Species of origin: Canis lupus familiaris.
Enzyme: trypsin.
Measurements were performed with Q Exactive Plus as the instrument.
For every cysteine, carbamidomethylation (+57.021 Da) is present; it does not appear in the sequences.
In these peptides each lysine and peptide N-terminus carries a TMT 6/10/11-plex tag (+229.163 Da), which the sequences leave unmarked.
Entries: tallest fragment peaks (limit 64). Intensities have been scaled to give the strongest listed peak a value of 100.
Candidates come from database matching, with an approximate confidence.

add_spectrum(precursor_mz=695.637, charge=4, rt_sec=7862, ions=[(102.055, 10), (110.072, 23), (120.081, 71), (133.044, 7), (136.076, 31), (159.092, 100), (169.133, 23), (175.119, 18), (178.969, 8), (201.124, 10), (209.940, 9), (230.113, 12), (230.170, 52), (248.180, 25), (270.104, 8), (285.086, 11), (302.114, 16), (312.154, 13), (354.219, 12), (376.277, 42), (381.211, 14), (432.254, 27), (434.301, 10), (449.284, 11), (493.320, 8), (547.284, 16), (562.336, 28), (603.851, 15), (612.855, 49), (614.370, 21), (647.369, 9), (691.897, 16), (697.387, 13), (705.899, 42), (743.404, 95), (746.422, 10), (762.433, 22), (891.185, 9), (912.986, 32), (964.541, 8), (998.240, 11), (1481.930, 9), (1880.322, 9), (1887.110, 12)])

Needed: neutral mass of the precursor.
The m/z less the proton mass (1.00728), all multiplied by 4, is 2778.519 Da.

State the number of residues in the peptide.
19 amino acid residues.

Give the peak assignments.
y1 +R 175.119
y4 +LSG 432.254
y5 +D 547.284
y7 +PV 743.404
b3 2+ +KYF 449.284
b5 2+ +PE 562.336
b6 2+ +T 612.855
b7 2+ +W 705.899
b8 2+ +I 762.433
b10 2+ +WD 912.986
b6-H2O 2+ 603.851
b7-NH3 2+ 697.387
LS internal 201.124
WD internal 302.114
PVD internal 312.154
imm E 102.055
imm F 120.081
imm Y 136.076
imm W 159.092
intact tag 230.170

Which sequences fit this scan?
  KYFPETWIWDLVPVDLSGR (prob. 0.99)

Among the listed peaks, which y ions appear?
y1, y4, y5 and y7.